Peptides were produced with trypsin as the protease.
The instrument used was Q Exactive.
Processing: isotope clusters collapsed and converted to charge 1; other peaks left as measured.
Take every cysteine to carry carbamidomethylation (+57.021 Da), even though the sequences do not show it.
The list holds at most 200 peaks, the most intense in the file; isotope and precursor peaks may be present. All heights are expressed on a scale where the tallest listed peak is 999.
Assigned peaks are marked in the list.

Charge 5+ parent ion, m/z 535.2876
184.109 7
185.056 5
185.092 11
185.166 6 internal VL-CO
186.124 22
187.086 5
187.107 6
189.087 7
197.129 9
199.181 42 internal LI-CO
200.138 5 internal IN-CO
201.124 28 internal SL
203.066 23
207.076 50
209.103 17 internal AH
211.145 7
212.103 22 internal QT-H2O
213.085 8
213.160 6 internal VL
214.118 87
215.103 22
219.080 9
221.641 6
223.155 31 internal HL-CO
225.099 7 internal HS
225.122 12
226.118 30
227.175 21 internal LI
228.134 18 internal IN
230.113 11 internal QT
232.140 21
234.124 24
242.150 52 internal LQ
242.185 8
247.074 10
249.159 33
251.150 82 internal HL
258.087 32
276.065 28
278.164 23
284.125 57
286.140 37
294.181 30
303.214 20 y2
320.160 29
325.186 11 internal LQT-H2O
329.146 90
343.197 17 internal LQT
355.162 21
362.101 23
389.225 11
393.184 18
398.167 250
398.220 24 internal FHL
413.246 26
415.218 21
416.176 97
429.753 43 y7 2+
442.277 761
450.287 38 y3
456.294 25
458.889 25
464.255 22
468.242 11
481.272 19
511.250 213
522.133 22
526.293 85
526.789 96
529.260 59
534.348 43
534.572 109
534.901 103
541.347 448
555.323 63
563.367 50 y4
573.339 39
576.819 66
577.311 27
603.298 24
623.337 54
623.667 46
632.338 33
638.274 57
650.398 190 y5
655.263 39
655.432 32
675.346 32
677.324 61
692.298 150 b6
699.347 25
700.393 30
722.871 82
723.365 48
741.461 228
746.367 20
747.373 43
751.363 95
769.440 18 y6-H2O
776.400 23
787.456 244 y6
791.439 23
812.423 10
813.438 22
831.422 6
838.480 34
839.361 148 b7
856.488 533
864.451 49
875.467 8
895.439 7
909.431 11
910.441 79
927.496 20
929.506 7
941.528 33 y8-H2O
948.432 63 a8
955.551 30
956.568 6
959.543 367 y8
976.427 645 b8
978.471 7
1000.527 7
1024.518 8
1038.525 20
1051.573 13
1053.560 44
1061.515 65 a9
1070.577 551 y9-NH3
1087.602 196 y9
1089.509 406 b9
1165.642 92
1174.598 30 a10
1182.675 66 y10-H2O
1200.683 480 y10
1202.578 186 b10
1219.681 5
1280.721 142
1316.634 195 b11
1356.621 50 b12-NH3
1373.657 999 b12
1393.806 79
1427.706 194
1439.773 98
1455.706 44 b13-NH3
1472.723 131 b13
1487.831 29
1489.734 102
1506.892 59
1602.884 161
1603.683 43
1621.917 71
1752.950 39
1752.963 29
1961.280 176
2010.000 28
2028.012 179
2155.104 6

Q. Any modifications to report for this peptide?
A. The answer is no.

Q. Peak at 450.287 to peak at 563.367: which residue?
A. The step is 113.080; leucine or isoleucine (L/I) has residue mass 113.084 and matches it.

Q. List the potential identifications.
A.
- RFESGDFHLINGVLQTAHSLFKR 0.99

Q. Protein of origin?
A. Exportin-2 (NEMVEDRAFT_v1g185581, A7S4K7), residues 95 to 117.

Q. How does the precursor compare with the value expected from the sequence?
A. Calculated m/z 535.2869 implies an error of +1.2 ppm.

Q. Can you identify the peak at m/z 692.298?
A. m/z 692.298 is identified as b6, representing the first 6 residues (RFESGD), charge 1+.